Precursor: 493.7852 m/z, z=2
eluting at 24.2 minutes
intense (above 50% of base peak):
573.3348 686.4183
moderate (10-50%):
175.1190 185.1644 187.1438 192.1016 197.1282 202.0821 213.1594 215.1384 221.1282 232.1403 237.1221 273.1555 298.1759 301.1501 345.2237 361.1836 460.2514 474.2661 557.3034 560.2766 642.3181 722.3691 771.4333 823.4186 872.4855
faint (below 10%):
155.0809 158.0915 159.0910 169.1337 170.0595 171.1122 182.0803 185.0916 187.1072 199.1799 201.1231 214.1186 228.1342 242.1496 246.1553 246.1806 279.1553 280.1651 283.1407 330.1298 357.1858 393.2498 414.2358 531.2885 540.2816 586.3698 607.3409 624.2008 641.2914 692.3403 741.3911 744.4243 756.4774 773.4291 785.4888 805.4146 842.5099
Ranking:
1) SGGVIVLEGR | confident, 99%
Molecular formula: C42H75N13O14 | Bonds covered: 8 of 9 | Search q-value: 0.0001
Peak identities:
686.4183 y6
573.3348 y5
273.1555 a4
202.0821 b3
301.1501 b4
474.2661 y4
175.1190 y1
185.1644 int. VI-CO
232.1403 y2
213.1594 int. VI
361.1836 y3
158.0915 y1-NH3
414.2358 b5
785.4888 y7
842.5099 y8
214.1186 int. GGV
283.1407 b4-H2O
393.2498 y7²⁺

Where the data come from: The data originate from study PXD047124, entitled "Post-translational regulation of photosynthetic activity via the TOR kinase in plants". Material from Nicotiana benthamiana was analysed. Recorded for this sample: material: leaf; treatment: biotin labelling; time: 2 h; extract: streptavidin enrichment of biotinylated proteins. The sample was digested using trypsin. Acquisition details: instrument Q Exactive, fragmentation HCD.